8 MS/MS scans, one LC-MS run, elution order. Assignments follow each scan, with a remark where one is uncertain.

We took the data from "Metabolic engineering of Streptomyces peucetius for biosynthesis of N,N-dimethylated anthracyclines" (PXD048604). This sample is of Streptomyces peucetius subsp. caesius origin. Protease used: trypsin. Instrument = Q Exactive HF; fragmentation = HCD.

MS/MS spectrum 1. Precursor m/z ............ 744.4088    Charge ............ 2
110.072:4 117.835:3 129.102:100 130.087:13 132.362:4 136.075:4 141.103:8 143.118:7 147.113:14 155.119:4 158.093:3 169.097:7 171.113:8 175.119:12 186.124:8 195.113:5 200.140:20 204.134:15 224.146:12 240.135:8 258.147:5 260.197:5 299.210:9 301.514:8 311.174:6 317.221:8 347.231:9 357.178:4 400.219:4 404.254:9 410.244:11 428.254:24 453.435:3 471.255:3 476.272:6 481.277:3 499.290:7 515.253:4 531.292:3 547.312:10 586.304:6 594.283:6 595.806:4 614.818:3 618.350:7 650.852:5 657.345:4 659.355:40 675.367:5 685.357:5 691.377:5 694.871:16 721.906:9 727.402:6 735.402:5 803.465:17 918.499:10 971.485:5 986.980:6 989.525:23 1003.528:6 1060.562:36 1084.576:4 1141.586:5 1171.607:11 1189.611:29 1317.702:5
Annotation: 147.113 y_1 +K, 260.197 y_2 +L, 347.231 y_3 +S, 476.272 y_4 +E, 547.312 y_5 +A, 618.350 y_6 +A, 803.465 y_7 +K[Carbamidomethyl], 918.499 y_8 +D, 989.525 y_9 +A, 1060.562 y_10 +A, 1189.611 y_11 +E, 1317.702 y_12 +K, 659.355 y_12++, 694.871 y_13++ +A, 171.113 b_2 +VA, 299.210 b_3 +K, 428.254 b_4 +E, 499.290 b_5 +A, 685.357 b_7 +AD, 471.255 b_9++ +K[Carbamidomethyl]A, 1141.586 b_11 +AE, 614.818 b_12++ +S, 129.102 y_1-H2O, 130.087 y_1-NH3, 1171.607 y_11-H2O, 586.304 y_11-H2O++, 650.852 y_12-NH3++, 410.244 b_4-H2O, 481.277 b_5-H2O, 143.118 a_2, 735.402 precursor-H2O++, 200.140 AK internal, 240.135 KE-H2O internal, 258.147 KE internal, 400.219 AKEA internal
Sequence: VAKEAADK[Carbamidomethyl]AAESLK - moderate

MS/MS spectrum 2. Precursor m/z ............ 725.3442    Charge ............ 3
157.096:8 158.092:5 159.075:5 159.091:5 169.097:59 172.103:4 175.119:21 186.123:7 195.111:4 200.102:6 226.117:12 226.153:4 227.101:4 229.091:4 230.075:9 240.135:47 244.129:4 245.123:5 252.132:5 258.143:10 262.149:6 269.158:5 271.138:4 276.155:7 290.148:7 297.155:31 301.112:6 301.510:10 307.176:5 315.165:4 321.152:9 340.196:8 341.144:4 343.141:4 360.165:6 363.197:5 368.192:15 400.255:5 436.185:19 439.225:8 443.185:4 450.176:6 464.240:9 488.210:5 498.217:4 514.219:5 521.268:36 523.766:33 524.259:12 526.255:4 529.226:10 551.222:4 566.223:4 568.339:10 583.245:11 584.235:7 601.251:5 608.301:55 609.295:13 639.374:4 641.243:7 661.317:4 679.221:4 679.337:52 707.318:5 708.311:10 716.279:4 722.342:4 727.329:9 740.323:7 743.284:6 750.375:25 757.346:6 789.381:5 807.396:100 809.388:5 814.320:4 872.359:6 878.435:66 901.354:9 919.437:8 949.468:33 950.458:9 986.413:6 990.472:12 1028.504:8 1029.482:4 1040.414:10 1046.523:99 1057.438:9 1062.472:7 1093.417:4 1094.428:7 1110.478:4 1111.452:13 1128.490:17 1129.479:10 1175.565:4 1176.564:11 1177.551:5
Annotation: 175.119 y_1 +R, 262.149 y_2 +S, 363.197 y_3 +T, 464.240 y_4 +T, 521.268 y_5 +G, 608.301 y_6 +S, 679.337 y_7 +A, 750.375 y_8 +A, 807.396 y_9 +G, 878.435 y_10 +A, 949.468 y_11 +A, 1046.523 y_12 +P, 523.766 y_12++, 157.096 b_2 +GV, 244.129 b_3 +S, 315.165 b_4 +A, 757.346 b_8, 872.359 b_9 +D, 986.413 b_10 +N, 1057.438 b_11 +A, 1128.490 b_12 +A, 158.092 y_1-NH3, 245.123 y_2-NH3, 252.132 y_5-H2O++, 661.317 y_7-H2O, 789.381 y_9-H2O, 1028.504 y_12-H2O, 1029.482 y_12-NH3, 226.117 b_3-H2O, 297.155 b_4-H2O, 641.243 b_7-NH3, 740.323 b_8-NH3, 1040.414 b_11-NH3, 1110.478 b_12-H2O, 1111.452 b_12-NH3, 159.075 SA internal, 169.097 AP internal, 200.102 AAG internal, 229.091 NN internal, 230.075 DN internal, 240.135 AAP internal, 258.143 VSA internal, 271.138 AAGA internal, 301.112 ADN internal, 368.192 PAAGA internal, 443.185 DNNV internal
Sequence: GVSADNNVDNAAPAAGAASGTTSR - very strong
Backbone bonds with an ion: 19 of 23
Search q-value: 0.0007
From protein: Transcription termination factor Rho (rho, A0ABY6IBZ3)
Specificity: one end was not made by the enzyme
Residues whose order the peaks leave open: G1-V2, D5-V8

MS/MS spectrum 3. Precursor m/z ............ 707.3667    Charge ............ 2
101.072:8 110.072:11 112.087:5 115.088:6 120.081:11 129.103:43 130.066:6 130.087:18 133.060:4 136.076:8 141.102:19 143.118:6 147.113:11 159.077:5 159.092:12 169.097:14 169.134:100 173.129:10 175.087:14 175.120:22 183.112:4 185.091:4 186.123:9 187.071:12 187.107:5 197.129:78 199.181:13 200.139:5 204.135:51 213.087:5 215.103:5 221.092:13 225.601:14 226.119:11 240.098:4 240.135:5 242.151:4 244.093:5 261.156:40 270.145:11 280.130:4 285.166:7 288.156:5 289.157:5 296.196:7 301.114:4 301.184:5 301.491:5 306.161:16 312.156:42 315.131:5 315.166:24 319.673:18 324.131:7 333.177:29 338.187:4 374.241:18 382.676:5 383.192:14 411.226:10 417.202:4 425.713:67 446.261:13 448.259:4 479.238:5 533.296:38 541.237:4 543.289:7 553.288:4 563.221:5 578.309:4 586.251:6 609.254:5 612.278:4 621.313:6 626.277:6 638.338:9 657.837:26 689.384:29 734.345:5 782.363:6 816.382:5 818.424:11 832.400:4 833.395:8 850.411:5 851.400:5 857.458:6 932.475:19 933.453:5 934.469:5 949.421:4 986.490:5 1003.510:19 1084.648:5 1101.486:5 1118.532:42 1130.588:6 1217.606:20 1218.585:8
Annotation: 147.113 y_1 +K, 333.177 y_2 +E[Carbamidomethyl], 446.261 y_3 +I, 533.296 y_4 +S, 689.384 y_6 +GV, 818.424 y_7 +E, 932.475 y_8 +N, 1003.510 y_9 +A, 1118.532 y_10 +D, 1217.606 y_11 +V, 657.837 y_12++ +P, 197.129 b_2 +VP, 296.196 b_3 +V, 411.226 b_4 +D, 782.363 b_8, 129.103 y_1-H2O, 130.087 y_1-NH3, 315.166 y_2-H2O, 986.490 y_9-NH3, 169.134 a_2, 301.114 DAN internal, 312.156 PVD internal, 315.131 ANE internal, 383.192 PVDA internal, 626.277 PVDANE internal
Sequence: VPVDANEGVSIE[Carbamidomethyl]K - weak; VPVDANEGVSIEK[Carbamidomethyl] - very weak

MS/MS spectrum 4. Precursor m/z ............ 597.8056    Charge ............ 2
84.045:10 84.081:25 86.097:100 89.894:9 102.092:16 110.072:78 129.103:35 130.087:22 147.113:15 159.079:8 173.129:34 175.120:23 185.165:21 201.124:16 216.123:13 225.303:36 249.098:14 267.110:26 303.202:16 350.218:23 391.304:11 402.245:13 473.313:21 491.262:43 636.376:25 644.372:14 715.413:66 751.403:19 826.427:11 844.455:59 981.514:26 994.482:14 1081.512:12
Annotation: 147.113 y_1 +K, 303.202 y_3 +GV, 473.313 y_5 +GI, 636.376 y_6 +Y, 751.403 y_7 +N[Deamidated], 994.482 y_9 +NE, 1081.512 y_10 +S, 201.124 b_2 +LS, 129.103 y_1-H2O, 130.087 y_1-NH3, 173.129 a_2, 84.045 immonium E-H2O, 84.081 immonium K-NH3, 86.097 immonium L/I
Sequence: LSNEN[Deamidated]YGIGVK - strong
Backbone bonds with an ion: 7 of 10
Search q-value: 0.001
From protein: Glutamate ABC transporter substrate-binding protein (OGH68_27325, A0ABY6ICR7)
Residues whose order the peaks leave open: N3-E4, G7-I8, G9-V10

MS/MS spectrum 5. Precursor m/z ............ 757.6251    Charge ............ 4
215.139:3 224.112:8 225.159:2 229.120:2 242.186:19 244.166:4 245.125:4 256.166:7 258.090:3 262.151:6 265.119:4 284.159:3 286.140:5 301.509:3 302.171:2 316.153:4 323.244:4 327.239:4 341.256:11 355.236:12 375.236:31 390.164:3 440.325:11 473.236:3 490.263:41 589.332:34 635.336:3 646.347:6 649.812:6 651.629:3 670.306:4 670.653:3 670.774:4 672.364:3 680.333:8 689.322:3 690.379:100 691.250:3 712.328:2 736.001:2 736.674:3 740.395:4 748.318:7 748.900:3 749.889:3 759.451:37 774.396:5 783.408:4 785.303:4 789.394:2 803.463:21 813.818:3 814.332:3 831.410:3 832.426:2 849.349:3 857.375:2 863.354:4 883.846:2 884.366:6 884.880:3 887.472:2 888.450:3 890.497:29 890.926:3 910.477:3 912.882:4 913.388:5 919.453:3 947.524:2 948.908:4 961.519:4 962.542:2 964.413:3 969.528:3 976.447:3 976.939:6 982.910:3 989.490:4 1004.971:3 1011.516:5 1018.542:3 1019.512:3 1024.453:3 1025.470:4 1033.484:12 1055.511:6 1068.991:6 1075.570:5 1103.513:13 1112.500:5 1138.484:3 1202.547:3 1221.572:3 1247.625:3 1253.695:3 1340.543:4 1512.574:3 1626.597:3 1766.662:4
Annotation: 262.151 y_2 +SR, 375.236 y_3 +L, 490.263 y_4 +D, 589.332 y_5 +V, 690.379 y_6 +T, 803.463 y_7 +I, 890.497 y_8 +S, 961.519 y_9 +A, 1018.542 y_10 +G, 1075.570 y_11 +G, 1247.625 y_13 +GD, 242.186 b_2 +LK, 341.256 b_3 +V, 440.325 b_4 +V, 789.394 b_14++, 976.447 b_18++, 1004.971 b_19++ +G, 670.306 b_19+++, 1033.484 b_20++ +G, 689.322 b_20+++, 1068.991 b_21++ +A, 1112.500 b_22++ +S, 245.125 y_2-NH3, 473.236 y_4-NH3, 672.364 y_6-H2O, 225.159 b_2-NH3, 323.244 b_3-H2O, 1024.453 b_20-H2O++, 1103.513 b_22-H2O++, 215.139 IT internal, 229.120 EV internal, 284.159 VPS internal, 302.171 SIT internal, 316.153 EVS internal, 327.239 KVV internal
Sequence: LKVVPSDREVSHDDSDGDGGASITVDLSR picked at isotope +1 - very strong
Backbone bonds with an ion: 15 of 28
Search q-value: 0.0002
Residues whose order the peaks leave open: L1-K2, P5-D14, S15-D16, G17-D18, S28-R29

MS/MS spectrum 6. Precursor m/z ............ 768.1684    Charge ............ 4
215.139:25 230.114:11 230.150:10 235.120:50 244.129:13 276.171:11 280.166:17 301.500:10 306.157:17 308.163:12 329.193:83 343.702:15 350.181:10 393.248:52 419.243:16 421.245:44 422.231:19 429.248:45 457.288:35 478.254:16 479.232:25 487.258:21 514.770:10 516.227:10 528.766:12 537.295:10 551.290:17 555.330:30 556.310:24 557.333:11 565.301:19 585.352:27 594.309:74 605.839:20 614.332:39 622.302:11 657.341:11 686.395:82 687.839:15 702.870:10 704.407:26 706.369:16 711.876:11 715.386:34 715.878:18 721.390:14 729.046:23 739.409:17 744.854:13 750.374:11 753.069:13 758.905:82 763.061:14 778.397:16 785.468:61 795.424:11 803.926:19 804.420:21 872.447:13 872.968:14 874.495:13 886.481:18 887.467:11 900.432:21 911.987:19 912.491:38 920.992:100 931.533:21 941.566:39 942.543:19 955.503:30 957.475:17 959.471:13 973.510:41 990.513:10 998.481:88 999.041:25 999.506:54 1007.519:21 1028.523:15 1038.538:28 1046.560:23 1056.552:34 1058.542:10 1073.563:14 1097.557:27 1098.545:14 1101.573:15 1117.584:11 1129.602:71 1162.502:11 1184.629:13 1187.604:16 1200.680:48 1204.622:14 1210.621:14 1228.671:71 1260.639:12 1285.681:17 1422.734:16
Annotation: 329.193 y_3 +PGR, 457.288 y_4 +K, 585.352 y_5 +Q, 686.395 y_6 +T, 343.702 y_6++, 785.468 y_7 +V, 941.566 y_9 +GV, 1184.629 y_11 +QD, 1285.681 y_12 +T, 1422.734 y_13 +H, 711.876 y_13++, 803.926 y_15++ +AL, 920.992 y_17++ +PH, 614.332 y_17+++, 999.041 y_19++ +GV, 555.330 b_5, 739.409 b_7 +PS, 886.481 b_8 +F, 973.510 b_9 +S, 487.258 b_9++, 1129.602 b_11 +VG, 565.301 b_11++, 1228.671 b_12 +V, 729.046 b_21+++, 702.870 y_13-H2O++, 795.424 y_15-NH3++, 911.987 y_17-H2O++, 912.491 y_17-NH3++, 990.513 y_19-NH3++, 721.390 b_7-H2O, 955.503 b_9-H2O, 478.254 b_9-H2O++, 605.839 b_12-H2O++, 758.905 b_15-NH3++, 1200.680 a_12, 230.114 TQ internal, 235.120 PH internal, 244.129 SVG internal, 306.157 PHA internal, 419.243 PHAL internal
Sequence: AVLRDPSFSVGVPHALHTQDGVVTQKPGR picked at isotope +1 - very strong
Backbone bonds with an ion: 18 of 28
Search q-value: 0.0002
From protein: Putative cytochrome P450 (cyp7863, Q70AS3)
Residues whose order the peaks leave open: A1-D5, P6-S7, P13-H14, A15-L16, Q19-D20, P27-R29

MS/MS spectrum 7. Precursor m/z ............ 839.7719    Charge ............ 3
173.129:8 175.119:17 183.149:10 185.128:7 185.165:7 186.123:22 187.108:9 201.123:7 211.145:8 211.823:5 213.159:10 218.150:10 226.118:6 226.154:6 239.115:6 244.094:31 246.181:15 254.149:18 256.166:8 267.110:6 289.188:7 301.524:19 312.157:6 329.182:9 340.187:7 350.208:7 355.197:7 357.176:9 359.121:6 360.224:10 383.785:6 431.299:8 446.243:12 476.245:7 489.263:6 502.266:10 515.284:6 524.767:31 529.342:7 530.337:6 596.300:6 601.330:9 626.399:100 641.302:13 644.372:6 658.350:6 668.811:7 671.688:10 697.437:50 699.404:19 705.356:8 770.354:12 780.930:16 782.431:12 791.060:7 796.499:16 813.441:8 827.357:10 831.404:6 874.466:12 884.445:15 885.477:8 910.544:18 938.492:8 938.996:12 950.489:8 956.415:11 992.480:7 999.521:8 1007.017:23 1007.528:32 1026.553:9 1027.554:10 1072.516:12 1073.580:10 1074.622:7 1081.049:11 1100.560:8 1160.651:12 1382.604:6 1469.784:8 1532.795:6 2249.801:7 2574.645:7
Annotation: 246.181 y_2 +VK, 431.299 y_4 +GK, 780.930 y_14++, 938.492 y_17++ +EGE, 1007.017 y_18++ +H, 244.094 b_3 +GDA, 357.176 b_4 +L, 641.302 b_6 +FH, 770.354 b_7 +E, 827.357 b_8 +G, 956.415 b_9 +E, 644.372 y_6-NH3, 329.182 a_4, 938.996 y_17++ iso1, 1007.528 y_18++ iso1
Sequence: GDALFHEGEPGDRLYVVTEGKVK picked at isotope +1 - strong
Backbone bonds with an ion: 9 of 22
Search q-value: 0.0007
From protein: Crp/Fnr family transcriptional regulator (OGH68_20050, A0ABY6I947)
Residues whose order the peaks leave open: G1-A3, P10-E19, G20-K21, V22-K23

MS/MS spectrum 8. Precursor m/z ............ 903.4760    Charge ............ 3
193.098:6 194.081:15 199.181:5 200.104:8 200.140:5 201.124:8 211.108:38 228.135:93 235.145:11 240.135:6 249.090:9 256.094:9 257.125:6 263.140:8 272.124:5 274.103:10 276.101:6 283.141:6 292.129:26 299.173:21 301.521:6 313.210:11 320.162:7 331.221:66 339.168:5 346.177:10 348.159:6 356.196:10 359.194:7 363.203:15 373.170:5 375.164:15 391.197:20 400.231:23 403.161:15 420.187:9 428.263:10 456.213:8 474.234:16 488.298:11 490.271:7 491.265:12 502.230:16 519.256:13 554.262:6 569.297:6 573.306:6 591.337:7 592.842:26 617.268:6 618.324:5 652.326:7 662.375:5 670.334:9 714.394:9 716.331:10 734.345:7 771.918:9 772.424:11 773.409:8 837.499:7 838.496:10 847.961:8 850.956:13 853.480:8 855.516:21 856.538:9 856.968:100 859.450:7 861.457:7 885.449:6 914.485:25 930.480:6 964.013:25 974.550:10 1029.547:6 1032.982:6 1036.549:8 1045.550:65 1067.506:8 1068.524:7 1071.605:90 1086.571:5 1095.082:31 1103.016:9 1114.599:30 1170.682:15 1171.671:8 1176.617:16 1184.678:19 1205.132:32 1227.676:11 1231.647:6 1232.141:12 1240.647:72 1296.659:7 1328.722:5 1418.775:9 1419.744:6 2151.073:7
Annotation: 331.221 y_2 +RR, 855.516 y_7, 428.263 y_7++, 1184.678 y_10 +VTE, 592.842 y_10++, 771.918 y_14++, 856.968 y_16++ +GL, 914.485 y_17++ +D, 964.013 y_18++ +V, 1045.550 y_19++ +Y, 1095.082 y_20++ +V, 1176.617 y_21++ +Y, 1205.132 y_22++ +G, 1240.647 y_23++ +A, 228.135 b_2 +VQ, 299.173 b_3 +A, 356.196 b_4 +G, 519.256 b_5 +Y, 618.324 b_6 +V, 313.210 y_2-H2O, 837.499 y_7-H2O, 838.496 y_7-NH3, 847.961 y_16-H2O++, 1036.549 y_19-H2O++, 1086.571 y_20-NH3++, 1231.647 y_23-H2O++, 1232.141 y_23-NH3++, 211.108 b_2-NH3, 339.168 b_4-NH3, 502.230 b_5-NH3, 200.140 a_2, 491.265 a_5, 200.104 QA internal, 201.124 LS internal, 235.145 YV-CO internal, 257.125 QAG internal, 263.140 YV internal, 272.124 VDG internal, 292.129 AGY internal, 320.162 GYV internal, 373.170 DGLS internal, 391.197 AGYV internal, 400.231 KDR internal, 420.187 QAGY internal, 772.424 y_14++ iso1
Sequence: VQAGYVYVDGLSVGDVTEPALKDRR picked at isotope +1 - very strong
Backbone bonds with an ion: 12 of 24
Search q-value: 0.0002
From protein: Ribonuclease J (rnj, A0ABY6IG02)
Residues whose order the peaks leave open: V1-Q2, G10-L11, S12-D15, V16-E18, P19-D23